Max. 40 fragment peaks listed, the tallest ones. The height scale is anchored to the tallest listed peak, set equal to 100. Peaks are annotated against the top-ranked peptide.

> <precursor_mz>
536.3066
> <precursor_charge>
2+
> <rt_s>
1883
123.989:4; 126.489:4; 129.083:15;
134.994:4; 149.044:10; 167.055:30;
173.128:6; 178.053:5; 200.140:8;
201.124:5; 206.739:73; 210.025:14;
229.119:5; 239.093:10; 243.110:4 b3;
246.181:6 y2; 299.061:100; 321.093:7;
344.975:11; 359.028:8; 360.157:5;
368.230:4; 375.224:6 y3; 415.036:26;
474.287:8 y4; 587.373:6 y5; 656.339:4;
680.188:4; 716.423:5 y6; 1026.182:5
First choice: GANLEIVEVK, 90%
Monoisotopic mass: 1070.5972 Da
Explained intensity: 9%
Backbone bonds with an ion: 6 of 9
Protein's organism: Pyrococcus furiosus

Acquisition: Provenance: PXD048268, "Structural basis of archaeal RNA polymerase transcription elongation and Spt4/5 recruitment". Sample organism: Pyrococcus furiosus. Conditions of this sample: strain: HisOnly; material: His-tag affinity eluate from cell lysate; genotype: plasmid expressing 6xHis-tag only; treatment: pulldown bait: His-tag only (control); time: 12 hours growth; medium: half-strength SME with yeast extract, peptone, pyruvate; setting: 95 °C, anaerobic. The digestion used trypsin. Run on Q Exactive HF.